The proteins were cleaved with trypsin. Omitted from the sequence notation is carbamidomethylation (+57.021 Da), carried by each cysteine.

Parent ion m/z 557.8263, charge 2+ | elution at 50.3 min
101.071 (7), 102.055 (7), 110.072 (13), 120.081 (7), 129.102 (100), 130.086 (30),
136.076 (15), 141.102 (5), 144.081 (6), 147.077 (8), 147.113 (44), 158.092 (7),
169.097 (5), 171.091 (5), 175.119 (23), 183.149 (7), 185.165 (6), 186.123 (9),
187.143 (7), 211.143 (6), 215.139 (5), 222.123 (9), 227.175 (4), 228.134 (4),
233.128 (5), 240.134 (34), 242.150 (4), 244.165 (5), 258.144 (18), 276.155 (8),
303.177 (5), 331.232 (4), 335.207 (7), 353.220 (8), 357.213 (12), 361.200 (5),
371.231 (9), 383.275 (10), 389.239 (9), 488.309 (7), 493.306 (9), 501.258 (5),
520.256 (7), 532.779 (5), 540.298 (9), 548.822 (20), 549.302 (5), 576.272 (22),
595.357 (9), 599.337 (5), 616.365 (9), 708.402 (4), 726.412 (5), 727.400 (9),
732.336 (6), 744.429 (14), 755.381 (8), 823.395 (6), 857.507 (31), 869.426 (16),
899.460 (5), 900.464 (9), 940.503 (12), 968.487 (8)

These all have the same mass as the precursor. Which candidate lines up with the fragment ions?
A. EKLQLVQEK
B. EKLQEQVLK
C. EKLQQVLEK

Candidate C: EKLQQVLEK.

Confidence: 99%
Fragment assignments: imm. Q = 101.07, a1 = 102.06, y1-H2O = 129.10, y1-NH3 = 130.09, y1 = 147.11, b2-H2O = 240.13, b2 = 258.14, y2 = 276.16, b3-H2O = 353.22, b3 = 371.23, y3 = 389.24, y4 = 488.31, y8++ = 493.31, prec-H2O++ = 548.82, y5-NH3 = 599.34, y5 = 616.37, b6-H2O = 708.40, b6 = 726.41, y6-NH3 = 727.40, y6 = 744.43, y7 = 857.51